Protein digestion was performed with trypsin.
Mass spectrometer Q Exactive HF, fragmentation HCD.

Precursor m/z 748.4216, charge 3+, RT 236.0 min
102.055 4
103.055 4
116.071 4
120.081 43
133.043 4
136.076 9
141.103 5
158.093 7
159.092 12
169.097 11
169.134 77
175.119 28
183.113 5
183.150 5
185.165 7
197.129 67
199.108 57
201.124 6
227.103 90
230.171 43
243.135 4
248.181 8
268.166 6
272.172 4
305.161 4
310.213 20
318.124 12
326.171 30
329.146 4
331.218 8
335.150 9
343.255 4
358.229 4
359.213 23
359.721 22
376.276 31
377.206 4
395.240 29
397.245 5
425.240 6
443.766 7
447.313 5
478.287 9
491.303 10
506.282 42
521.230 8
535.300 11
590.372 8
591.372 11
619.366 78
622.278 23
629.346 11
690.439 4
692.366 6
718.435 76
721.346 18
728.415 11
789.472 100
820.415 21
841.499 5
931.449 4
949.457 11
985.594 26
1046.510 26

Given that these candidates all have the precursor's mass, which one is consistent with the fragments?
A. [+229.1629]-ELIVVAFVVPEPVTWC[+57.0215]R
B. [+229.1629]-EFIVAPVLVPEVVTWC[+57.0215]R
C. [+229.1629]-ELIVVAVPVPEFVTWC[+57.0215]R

B, peptide [+229.1629]-EFIVAPVLVPEVVTWC[+57.0215]R. The counts of b and y ions that match are 6 for A, 14 for B and 6 for C.

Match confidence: 0.99
Fragment matches: 102.055 Imm-E; 120.081 Imm-F; 133.043 Imm-C(cam); 141.103 int(AP-CO); 158.093 y1-NH3; 159.092 Imm-W; 169.097 int(AP); 169.134 int(PV-CO); 175.119 y1; 183.113 int(VT-H2O); 197.129 int(PV); 199.108 int(PE-CO); 201.124 int(VT); 227.103 int(PE); 230.171 intact tag; 268.166 int(VAP); 310.213 int(PVL); 318.124 y2-NH3; 326.171 int(VPE); 331.218 a1; 335.150 y2; 359.213 b1; 425.240 int(VPEV); 478.287 a2; 506.282 b2; 521.230 y3; 591.372 a3; 619.366 b3; 622.278 y4; 690.439 a4; 718.435 b4; 721.346 y5; 789.472 b5; 820.415 y6; 931.449 y7-H2O; 949.457 y7; 985.594 b7; 1046.510 y8